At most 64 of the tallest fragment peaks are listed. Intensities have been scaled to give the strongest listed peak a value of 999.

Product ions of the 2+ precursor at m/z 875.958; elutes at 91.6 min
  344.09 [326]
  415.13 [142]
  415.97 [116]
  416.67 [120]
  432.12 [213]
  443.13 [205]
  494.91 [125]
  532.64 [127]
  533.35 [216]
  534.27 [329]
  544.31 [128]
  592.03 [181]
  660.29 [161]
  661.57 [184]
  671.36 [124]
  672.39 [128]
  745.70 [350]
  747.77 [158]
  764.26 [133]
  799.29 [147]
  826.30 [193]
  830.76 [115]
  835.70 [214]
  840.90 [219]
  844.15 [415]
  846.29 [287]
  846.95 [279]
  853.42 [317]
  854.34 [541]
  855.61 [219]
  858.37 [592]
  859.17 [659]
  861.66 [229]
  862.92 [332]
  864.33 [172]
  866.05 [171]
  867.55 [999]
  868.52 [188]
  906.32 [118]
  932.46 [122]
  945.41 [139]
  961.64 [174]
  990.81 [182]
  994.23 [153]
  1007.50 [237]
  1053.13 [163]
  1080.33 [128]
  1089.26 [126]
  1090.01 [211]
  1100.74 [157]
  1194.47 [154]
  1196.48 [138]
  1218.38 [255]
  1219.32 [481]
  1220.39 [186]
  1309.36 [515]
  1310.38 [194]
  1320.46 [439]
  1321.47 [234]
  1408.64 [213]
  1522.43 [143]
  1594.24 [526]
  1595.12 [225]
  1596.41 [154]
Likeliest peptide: [TMT6plex]-NVNNSFTVITPC[Carbamidomethyl]R - 0.99
Modified residues: a TMT 6/10/11-plex tag on the N-terminus and carbamidomethylation on C12
Calculated mass: 1749.9035 Da
Explained intensity: 13%
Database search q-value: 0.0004
Precursor neutral mass: 1749.901 Da
Order not fixed by the main ion series: S5-F6, T7-I9, P11-R13
Identified fragments:
m/z 344.09: b(1)
m/z 415.13: a(2) or y(3)-NH3
m/z 432.12: y(3)
m/z 443.13: b(2)
m/z 533.35: y(4)
m/z 671.36: b(4)
m/z 846.29: y(7)
m/z 1080.33: y(9)
m/z 1194.47: y(10)
m/z 1218.38: b(9)

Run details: Organisms in this study: Homo sapiens and Mus musculus. The peptides result from digestion with trypsin. Fragmented using CID. The fragment scans are low resolution (about ±0.5 m/z).